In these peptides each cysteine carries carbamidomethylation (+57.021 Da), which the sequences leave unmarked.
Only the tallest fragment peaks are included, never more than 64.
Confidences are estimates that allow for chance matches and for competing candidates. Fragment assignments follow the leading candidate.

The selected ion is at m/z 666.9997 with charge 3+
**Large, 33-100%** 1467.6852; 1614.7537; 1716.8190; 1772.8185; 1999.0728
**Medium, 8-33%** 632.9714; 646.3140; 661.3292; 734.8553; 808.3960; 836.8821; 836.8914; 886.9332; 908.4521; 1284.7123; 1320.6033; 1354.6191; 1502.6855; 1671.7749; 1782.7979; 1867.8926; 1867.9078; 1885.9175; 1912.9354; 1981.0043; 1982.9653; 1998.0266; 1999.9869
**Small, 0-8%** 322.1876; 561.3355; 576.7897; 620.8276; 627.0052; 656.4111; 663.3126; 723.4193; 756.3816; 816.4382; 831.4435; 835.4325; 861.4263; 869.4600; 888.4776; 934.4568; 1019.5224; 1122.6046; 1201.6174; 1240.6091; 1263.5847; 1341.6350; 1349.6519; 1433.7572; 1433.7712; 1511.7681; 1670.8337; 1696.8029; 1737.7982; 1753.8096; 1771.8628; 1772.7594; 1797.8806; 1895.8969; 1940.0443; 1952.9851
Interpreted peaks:
* 888.4776 = y7
* 1019.5224 = y8 +M
* 1263.5847 = y10 +ED
* 1320.6033 = y11 +G
* 1467.6852 = y12 +F
* 1614.7537 = y13 +F
* 1671.7749 = y14 +G
* 1772.8185 = y15 +T
* 1885.9175 = y16 +L
* 1867.8926 = y16-H2O
* 934.4568 = y16-H2O(2+)
* 661.3292 = p-NH3(3+)
Peptide candidates:
#1 ILTGFFGEDMEKEINQK, probability 0.99
PTMs: none | Molecular formula: C89H139N21O29S | Calculated monoisotopic mass: 1997.9768 Da | Intensity explained: 39% | Cleavages seen: 9 of 16 | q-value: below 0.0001 | Protein match: Alkaline phosphatase family protein (D1632_07150, A0A3M7LBP6) | Protein's organism: Chryseobacterium nematophagum | Precursor neutral mass: 1997.977 Da | Residues the ladder does not order: E8-D9, E11-K17

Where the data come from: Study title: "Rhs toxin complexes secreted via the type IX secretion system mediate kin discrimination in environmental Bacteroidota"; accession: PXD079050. Organism: Chryseobacterium nematophagum. Proteins were subjected to digestion with trypsin. The spectra were recorded on timsTOF HT.